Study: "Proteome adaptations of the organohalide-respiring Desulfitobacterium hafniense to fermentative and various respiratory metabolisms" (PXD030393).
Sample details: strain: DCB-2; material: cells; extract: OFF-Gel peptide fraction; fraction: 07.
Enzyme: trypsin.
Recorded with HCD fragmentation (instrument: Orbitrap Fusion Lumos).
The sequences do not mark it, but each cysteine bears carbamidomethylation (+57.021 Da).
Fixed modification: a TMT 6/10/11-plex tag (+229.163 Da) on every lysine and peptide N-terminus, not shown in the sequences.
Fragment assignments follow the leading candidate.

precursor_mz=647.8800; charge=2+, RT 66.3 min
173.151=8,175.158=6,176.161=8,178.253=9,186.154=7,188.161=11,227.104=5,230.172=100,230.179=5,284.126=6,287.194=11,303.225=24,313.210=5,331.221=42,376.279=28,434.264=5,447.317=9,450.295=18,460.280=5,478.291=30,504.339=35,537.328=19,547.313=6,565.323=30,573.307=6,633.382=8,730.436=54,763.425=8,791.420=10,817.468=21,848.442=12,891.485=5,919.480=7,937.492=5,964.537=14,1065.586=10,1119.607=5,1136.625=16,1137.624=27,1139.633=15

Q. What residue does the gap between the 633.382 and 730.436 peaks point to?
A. Observed difference: 97.054. Matching residue: proline (P). Residue mass: 97.053.

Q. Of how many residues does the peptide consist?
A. 8 amino acid residues.

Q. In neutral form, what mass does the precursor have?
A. Result 1293.745 Da; calc: (m/z − 1.00728) × 2.

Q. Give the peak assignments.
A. 376.279 [y_1 +K] | 447.317 [y_2 +A] | 504.339 [y_3 +G] | 633.382 [y_4 +E] | 730.436 [y_5 +P] | 817.468 [y_6 +S] | 964.537 [y_7 +F] | 331.221 [b_1 +T] | 478.291 [b_2 +F] | 565.323 [b_3 +S] | 791.420 [b_5 +PE] | 848.442 [b_6 +G] | 919.480 [b_7 +A] | 460.280 [b_2-H2O] | 547.313 [b_3-H2O] | 303.225 [a_1] | 450.295 [a_2] | 537.328 [a_3] | 763.425 [a_5] | 891.485 [a_7] | 227.104 [internal PE] | 284.126 [internal PEG] | 230.172 [tag ion]

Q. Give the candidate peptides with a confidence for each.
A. TFSPEGAK
ID confidence: 99%
Other candidates: none